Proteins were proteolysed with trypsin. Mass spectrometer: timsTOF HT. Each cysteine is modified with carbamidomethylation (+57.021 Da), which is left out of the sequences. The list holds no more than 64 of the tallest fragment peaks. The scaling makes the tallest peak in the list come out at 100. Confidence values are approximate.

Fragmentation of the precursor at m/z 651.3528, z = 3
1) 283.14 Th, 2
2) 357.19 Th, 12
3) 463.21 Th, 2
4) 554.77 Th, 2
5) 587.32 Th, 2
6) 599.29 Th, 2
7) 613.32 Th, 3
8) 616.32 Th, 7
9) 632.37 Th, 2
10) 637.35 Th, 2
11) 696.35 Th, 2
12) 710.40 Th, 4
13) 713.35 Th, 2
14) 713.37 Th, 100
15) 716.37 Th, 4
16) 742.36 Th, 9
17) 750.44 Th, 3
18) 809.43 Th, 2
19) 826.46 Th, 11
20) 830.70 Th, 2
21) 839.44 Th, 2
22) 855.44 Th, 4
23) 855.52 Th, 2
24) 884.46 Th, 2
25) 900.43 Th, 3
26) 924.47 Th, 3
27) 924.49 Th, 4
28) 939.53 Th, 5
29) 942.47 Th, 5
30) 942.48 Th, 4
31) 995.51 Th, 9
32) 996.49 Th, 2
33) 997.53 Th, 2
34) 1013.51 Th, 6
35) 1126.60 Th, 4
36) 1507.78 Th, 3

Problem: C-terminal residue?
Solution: The residue is arginine (R).

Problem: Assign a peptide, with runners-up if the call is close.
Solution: LEIEQEISALLPNAQQR (confident)

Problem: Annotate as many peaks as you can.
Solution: 283.14 = int PNA; 357.19 = y6^2+; 599.29 = y5-NH3; 613.32 = b5; 616.32 = y5; 696.35 = y6-NH3; 713.37 = y6; 742.36 = b6; 809.43 = y7-NH3; 826.46 = y7; 855.44 = b7; 924.47 = b8-H2O; 939.53 = y8; 942.48 = b8; 995.51 = b9-H2O; 996.49 = b9-NH3; 1013.51 = b9; 1126.60 = b10

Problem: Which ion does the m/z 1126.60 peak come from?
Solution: The ion b10 gives the peak at m/z 1126.60; it corresponds to the first 10 residues (LEIEQEISAL), charge 1+.

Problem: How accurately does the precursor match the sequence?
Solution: The calculated m/z is 651.3531, so the error is -0.5 ppm.